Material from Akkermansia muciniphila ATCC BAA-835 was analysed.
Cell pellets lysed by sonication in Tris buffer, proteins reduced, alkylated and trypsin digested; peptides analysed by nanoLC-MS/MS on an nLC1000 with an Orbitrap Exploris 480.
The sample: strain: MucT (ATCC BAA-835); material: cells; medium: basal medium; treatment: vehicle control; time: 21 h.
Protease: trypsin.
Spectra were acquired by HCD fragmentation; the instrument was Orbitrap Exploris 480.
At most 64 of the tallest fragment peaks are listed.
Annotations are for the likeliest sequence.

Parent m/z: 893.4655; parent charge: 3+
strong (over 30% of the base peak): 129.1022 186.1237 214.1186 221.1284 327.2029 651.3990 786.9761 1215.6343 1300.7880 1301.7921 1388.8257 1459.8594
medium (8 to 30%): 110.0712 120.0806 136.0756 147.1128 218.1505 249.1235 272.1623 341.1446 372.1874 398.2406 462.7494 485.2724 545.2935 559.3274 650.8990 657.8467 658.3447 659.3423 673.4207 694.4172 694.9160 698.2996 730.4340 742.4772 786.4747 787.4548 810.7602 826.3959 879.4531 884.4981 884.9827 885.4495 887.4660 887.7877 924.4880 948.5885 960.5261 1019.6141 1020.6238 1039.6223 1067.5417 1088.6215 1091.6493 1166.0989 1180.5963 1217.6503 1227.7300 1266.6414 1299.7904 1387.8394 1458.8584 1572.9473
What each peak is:
imm. H	110.07
imm. F	120.08
y1-H2O	129.10
imm. Y	136.08
y1	147.11
y2	218.15
a2	221.13
b2	249.12
internal-NPE	341.14
y8++	462.75
y5	545.29
y11++	657.85
y11++ isotope	658.34
y6	659.34
precursor-H2O+++	887.47
precursor-NH3+++	887.79
y8	924.49
b18++	1067.54
y20++	1166.10
b20++	1180.60
y21++	1215.63
b22++	1266.64
First choice: TFVGN[Deamidated]FIARELDNYLHKNPETAK - 30%; or TFVGNFIARELDN[Deamidated]YLHKNPETAK - 5%
Positional isomers that this scan does not fully resolve.